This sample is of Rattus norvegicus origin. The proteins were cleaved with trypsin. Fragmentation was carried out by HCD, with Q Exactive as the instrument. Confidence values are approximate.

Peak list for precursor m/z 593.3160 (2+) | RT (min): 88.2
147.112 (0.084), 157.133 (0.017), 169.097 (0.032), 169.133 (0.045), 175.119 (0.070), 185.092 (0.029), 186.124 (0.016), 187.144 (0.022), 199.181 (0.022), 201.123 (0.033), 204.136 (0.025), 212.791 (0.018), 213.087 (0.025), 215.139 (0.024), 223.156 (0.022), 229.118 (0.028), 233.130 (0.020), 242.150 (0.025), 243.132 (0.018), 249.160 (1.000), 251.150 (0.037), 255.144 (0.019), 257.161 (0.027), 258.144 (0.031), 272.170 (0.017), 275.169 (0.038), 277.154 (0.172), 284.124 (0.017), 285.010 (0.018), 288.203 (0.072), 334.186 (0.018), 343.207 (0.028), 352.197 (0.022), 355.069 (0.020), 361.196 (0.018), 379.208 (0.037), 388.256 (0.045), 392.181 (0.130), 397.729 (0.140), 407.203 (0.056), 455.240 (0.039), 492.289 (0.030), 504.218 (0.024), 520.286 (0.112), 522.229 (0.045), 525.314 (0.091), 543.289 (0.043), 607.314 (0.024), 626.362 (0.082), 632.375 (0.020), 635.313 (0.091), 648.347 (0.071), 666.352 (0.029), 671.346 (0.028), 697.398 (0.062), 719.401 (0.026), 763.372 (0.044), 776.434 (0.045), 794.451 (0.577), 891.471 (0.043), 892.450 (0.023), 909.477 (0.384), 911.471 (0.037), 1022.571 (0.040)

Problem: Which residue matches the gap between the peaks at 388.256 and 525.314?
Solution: Gap of 137.058 observed, consistent with residue mass 137.059 for histidine (H).

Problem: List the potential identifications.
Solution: YIDPATHLQK
Posterior probability: 99%

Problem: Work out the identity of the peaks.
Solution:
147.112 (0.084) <y1>, 157.133 (0.017) <unknown>, 169.097 (0.032) <internal PA>, 169.133 (0.045) <unknown>, 175.119 (0.070) <unknown>, 185.092 (0.029) <internal DP-28>, 186.124 (0.016) <unknown>, 187.144 (0.022) <unknown>, 199.181 (0.022) <unknown>, 201.123 (0.033) <internal ID-28>, 204.136 (0.025) <unknown>, 212.791 (0.018) <unknown>, 213.087 (0.025) <internal DP>, 215.139 (0.024) <unknown>, 223.156 (0.022) <internal HL-28>, 229.118 (0.028) <internal ID>, 233.130 (0.020) <unknown>, 242.150 (0.025) <internal LQ>, 243.132 (0.018) <unknown>, 249.160 (1.000) <a2>, 251.150 (0.037) <internal HL>, 255.144 (0.019) <unknown>, 257.161 (0.027) <y2-18>, 258.144 (0.031) <y2-17>, 272.170 (0.017) <unknown>, 275.169 (0.038) <y2>, 277.154 (0.172) <b2>, 284.124 (0.017) <internal DPA>, 285.010 (0.018) <unknown>, 288.203 (0.072) <unknown>, 334.186 (0.018) <internal THL-18>, 343.207 (0.028) <unknown>, 352.197 (0.022) <internal THL>, 355.069 (0.020) <unknown>, 361.196 (0.018) <unknown>, 379.208 (0.037) <internal HLQ>, 388.256 (0.045) <y3>, 392.181 (0.130) <b3>, 397.729 (0.140) <y7^2>, 407.203 (0.056) <internal PATH>, 455.240 (0.039) <y8^2>, 492.289 (0.030) <unknown>, 504.218 (0.024) <unknown>, 520.286 (0.112) <internal PATHL>, 522.229 (0.045) <unknown>, 525.314 (0.091) <y4>, 543.289 (0.043) <unknown>, 607.314 (0.024) <unknown>, 626.362 (0.082) <y5>, 632.375 (0.020) <unknown>, 635.313 (0.091) <unknown>, 648.347 (0.071) <internal PATHLQ>, 666.352 (0.029) <unknown>, 671.346 (0.028) <unknown>, 697.398 (0.062) <y6>, 719.401 (0.026) <unknown>, 763.372 (0.044) <unknown>, 776.434 (0.045) <y7-18>, 794.451 (0.577) <y7>, 891.471 (0.043) <y8-18>, 892.450 (0.023) <y8-17>, 909.477 (0.384) <y8>, 911.471 (0.037) <unknown>, 1022.571 (0.040) <unknown>